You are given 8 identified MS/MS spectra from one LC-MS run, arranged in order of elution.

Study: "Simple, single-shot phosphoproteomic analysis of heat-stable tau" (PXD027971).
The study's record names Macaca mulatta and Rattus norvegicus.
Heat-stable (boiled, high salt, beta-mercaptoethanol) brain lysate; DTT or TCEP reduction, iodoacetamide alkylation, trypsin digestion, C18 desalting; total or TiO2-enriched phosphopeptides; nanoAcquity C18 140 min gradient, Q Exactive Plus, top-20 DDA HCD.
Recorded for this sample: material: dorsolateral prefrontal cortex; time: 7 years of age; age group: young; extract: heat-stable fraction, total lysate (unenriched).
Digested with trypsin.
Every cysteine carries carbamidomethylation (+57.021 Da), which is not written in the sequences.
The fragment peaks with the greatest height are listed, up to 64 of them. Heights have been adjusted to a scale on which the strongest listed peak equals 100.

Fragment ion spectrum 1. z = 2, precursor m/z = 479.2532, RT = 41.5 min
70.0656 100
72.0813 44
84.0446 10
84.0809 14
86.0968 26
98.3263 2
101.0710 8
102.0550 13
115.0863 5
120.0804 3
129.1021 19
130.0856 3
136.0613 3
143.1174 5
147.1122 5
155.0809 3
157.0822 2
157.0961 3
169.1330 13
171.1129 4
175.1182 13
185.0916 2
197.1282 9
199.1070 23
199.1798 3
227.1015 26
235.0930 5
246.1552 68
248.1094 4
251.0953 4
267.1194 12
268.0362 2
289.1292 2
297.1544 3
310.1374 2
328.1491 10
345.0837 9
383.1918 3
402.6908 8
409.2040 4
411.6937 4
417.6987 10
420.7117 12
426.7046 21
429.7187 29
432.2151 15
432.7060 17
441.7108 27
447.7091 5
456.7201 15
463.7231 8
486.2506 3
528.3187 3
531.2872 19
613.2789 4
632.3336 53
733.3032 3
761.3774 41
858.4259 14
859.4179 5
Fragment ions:
70.0656,imm. P
72.0813,imm. V
84.0446,imm. E-H2O
102.0550,imm. E
143.1174,int(VA-CO)
169.1330,a2
171.1129,int(VA)
175.1182,y1
197.1282,b2
199.1070,int(PE-CO)
227.1015,int(PE)
246.1552,y2
310.1374,int(PET-H2O)
328.1491,int(PET)
409.2040,b4-H2O
420.7117,y8-H2O^2
429.7187,y8^2
432.2151,y4
531.2872,y5
613.2789,int(PETVAD)
632.3336,y6
761.3774,y7
858.4259,y8
First choice: VPETVADAR
How sure: very strong, 99%
Monoisotopic mass: 956.4927 Da
Precursor error: -0.9 ppm
Cleavages seen: 7 of 8
Order taken from the database: A6-D7

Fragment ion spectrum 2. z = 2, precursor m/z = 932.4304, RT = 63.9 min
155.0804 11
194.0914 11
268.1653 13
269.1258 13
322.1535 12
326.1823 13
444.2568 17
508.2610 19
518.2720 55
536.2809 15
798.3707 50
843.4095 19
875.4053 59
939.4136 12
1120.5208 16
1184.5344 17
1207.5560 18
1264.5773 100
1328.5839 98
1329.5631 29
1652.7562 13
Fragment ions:
155.0804,int(GP)
194.0914,b3-H2O
268.1653,int(PGL)
269.1258,b4
322.1535,y2
444.2568,y4-CH4SO
508.2610,y4
518.2720,b7-H2O
536.2809,b7
798.3707,y17^2
843.4095,y19-CH4SO^2
875.4053,y19^2
939.4136,y9
1120.5208,y12-CH4SO
1184.5344,y12
1207.5560,y13-CH4SO
1264.5773,y14-CH4SO
1328.5839,y14
1652.7562,y18
First choice: GGPGPGLGSGSTSGTADSVM(ox)R
How sure: strong, 90%
Monoisotopic mass: 1862.8429 Da
Precursor error: +1.8 ppm
Cleavages seen: 8 of 20
Protein: Microtubule associated protein 6 (MAP6, A0A5F8AFI8)
Residues: 103-123
Order taken from the database: P5-L7, G8-S9, G10-T12, S13-D17, S18-V19, M20-R21

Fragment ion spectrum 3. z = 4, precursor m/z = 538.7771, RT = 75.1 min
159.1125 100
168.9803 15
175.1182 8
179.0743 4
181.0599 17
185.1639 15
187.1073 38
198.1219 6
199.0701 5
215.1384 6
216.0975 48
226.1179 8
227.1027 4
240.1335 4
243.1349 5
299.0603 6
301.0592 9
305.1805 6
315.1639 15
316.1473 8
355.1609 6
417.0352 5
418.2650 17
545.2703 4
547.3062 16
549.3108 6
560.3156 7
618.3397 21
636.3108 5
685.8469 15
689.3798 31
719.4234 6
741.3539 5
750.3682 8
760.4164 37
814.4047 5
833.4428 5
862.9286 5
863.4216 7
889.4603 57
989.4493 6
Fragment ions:
199.0701,b2-NH3
216.0975,b2
315.1639,b3
636.3108,y6
685.8469,y13^2
741.3539,y14-H2O^2
750.3682,y14^2
814.4047,y15^2
862.9286,y16^2
989.4493,y9
First choice: SQVLPQEGPVKESHSTATEK
How sure: strong, 90%
Monoisotopic mass: 2151.0808 Da
Precursor error: -0.7 ppm
Cleavages seen: 8 of 19
Order taken from the database: S1-Q2, G8-K11, E12-H14, S15-K20
Likely also present: SVEAAAELSAK (2+, m/z 538.28): b2 187.1073, y3 305.1805, b3 316.1473, y4 418.2650, y5 547.3062, y6 618.3397, y7 689.3798, y8 760.4164, y9 889.4603

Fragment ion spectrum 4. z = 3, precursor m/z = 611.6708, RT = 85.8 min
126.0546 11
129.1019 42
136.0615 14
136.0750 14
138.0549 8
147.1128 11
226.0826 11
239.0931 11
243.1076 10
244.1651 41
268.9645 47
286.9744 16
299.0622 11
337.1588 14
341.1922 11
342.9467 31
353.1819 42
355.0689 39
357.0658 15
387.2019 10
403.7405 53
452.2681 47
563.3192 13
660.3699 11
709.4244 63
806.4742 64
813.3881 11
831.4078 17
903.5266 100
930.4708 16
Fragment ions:
129.1019,y1-H2O
136.0750,imm. Y
147.1128,y1
244.1651,y2
353.1819,int(PPSA)
403.7405,y8^2
452.2681,y9^2
563.3192,int(PPSAPL)
709.4244,y7
806.4742,y8
813.3881,b8-H2O
831.4078,b8
903.5266,y9
930.4708,b9
First choice: NKPGPYSSVPPPSAPLPK
How sure: strong, 90%
Monoisotopic mass: 1831.9832 Da
Precursor error: +4.0 ppm
Cleavages seen: 6 of 17
Order taken from the database: N1-S8, P12-L16

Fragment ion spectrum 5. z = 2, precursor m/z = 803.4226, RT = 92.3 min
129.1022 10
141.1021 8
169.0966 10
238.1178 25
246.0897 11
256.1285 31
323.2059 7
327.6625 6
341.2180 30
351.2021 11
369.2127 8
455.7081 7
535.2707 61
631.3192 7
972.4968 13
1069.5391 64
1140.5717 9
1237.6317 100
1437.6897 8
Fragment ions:
141.1021,a2
169.0966,b2
238.1178,b3-H2O
256.1285,b3
341.2180,a4
351.2021,b4-H2O
369.2127,b4
535.2707,y11^2
972.4968,y10
1069.5391,y11
1140.5717,y12
1237.6317,y13
First choice: APSLPAPPYAGAPGSPR
How sure: strong, 90%
Monoisotopic mass: 1604.8311 Da
Precursor error: -0.3 ppm
Cleavages seen: 6 of 16
Protein: Ankyrin repeat domain 34A (ANKRD34A, G7MG31)
Residues: 447-463
Order taken from the database: A1-P2, P8-R17

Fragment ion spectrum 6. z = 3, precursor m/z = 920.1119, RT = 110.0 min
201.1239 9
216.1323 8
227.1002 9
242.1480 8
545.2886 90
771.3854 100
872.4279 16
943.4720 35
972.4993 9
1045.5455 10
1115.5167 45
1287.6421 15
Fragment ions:
201.1239,y2-NH3
216.1323,b2
227.1002,int(PE)
242.1480,int(LQ)
545.2886,y5
771.3854,y7
872.4279,y8
943.4720,y9
972.4993,b9
1115.5167,y11
1287.6421,b12
First choice: SKEVESALQTVDLNEGDATPEPTEAK
How sure: strong, 90%
Monoisotopic mass: 2757.3192 Da
Precursor error: -1.9 ppm
Cleavages seen: 8 of 25
Order taken from the database: S1-K2, E3-Q9, T10-D12, L13-E15, G16-D17, P20-E21, P22-K26

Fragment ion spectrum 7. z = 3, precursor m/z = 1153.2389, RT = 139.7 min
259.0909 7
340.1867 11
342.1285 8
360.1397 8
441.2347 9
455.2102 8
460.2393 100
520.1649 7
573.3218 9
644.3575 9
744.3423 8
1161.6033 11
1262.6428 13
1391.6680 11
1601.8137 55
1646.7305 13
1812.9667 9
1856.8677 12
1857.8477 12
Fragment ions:
259.0909,b2
340.1867,int(EPL)
342.1285,b3-H2O
360.1397,b3
441.2347,int(PLET)
455.2102,b4-H2O
460.2393,y4
573.3218,y5
644.3575,y6
1161.6033,y11
1262.6428,y12
1601.8137,y15
1646.7305,b16
1856.8677,b18
First choice: EETLSEDVKEGATGAEPLPLETSTESLALPESK
How sure: strong, 90%
Monoisotopic mass: 3456.6883 Da
Precursor error: +1.9 ppm
Cleavages seen: 9 of 32
Protein: Ankyrin-2 (EGK_16033, G7MRU2)
Residues: 3121-3153
Order taken from the database: L4-E16, P17-L18, P19-E21, S23-L27, P30-K33

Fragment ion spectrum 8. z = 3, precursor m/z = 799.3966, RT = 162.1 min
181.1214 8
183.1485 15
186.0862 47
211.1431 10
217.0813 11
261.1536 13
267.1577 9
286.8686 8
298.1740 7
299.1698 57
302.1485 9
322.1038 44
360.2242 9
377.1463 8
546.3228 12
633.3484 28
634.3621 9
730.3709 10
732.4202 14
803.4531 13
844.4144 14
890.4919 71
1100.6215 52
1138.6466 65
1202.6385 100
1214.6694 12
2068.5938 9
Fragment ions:
183.1485,int(PL-CO)
211.1431,int(PL)
217.0813,int(SE)
261.1536,y2
298.1740,int(PLS)
302.1485,int(PGF)
322.1038,b3
360.2242,y3
546.3228,y5
633.3484,y6
732.4202,y7
803.4531,y8
890.4919,y9
1100.6215,y11
1214.6694,y12
First choice: SSM(ox)MPGFLSEVNPLSAVSSVVNK
How sure: strong, 85%
Monoisotopic mass: 2395.1763 Da
Precursor error: -3.5 ppm
Cleavages seen: 10 of 22
Order taken from the database: S1-M3, M4-V11, P13-L14, S19-V20, N22-K23